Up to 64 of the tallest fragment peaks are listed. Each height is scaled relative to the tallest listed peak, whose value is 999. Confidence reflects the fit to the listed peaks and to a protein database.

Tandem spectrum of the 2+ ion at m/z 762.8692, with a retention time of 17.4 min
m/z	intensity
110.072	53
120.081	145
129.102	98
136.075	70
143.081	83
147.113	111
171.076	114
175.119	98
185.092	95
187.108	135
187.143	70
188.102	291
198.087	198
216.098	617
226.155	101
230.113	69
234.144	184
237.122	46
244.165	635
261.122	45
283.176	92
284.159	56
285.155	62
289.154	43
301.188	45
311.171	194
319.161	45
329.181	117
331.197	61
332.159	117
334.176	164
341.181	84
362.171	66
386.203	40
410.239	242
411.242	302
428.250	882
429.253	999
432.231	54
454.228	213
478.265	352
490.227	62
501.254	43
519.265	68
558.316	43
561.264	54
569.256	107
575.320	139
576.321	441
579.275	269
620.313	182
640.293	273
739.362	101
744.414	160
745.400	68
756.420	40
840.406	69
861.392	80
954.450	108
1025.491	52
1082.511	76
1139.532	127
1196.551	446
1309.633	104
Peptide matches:
1. NTLGGGANTVADGYSK [99%]
Calculated mass: 1523.7216 Da | Intensity explained: 35% | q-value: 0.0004 | Observed mass: 1523.724 Da | Specificity: one end was not made by the enzyme | Residues whose order the peaks leave open: N1-T2, G13-Y14
Explained peaks: 129.102 [y1-H2O+], 136.075 [Y immonium], 147.113 [y1+], 188.102 [a2+], 198.087 [b2-H2O+], 216.098 [b2+], 234.144 [y2+], 285.155 [LGGG internal], 301.188 [a3+], 311.171 [b3-H2O+], 329.181 [b3+], 386.203 [b4+], 454.228 [y4+], 561.264 [y12-H2O++], 569.256 [y5+], 640.293 [y6+], 739.362 [y7+], 840.406 [y8+], 954.450 [y9+], 1025.491 [y10+], 1082.511 [y11+], 1139.532 [y12+], 1196.551 [y13+], 1309.633 [y14+]

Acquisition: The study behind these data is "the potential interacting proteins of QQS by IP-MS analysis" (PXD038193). The sample analysed here came from Arabidopsis thaliana. Recorded for this sample: material: anthers; time: flower stage 12-15; genotype: QQS overexpression (35S:QQS-GFP); extract: anti-GFP immunoprecipitation. Enzyme used for proteolysis: trypsin. Acquisition details: instrument LTQ, fragmentation HCD.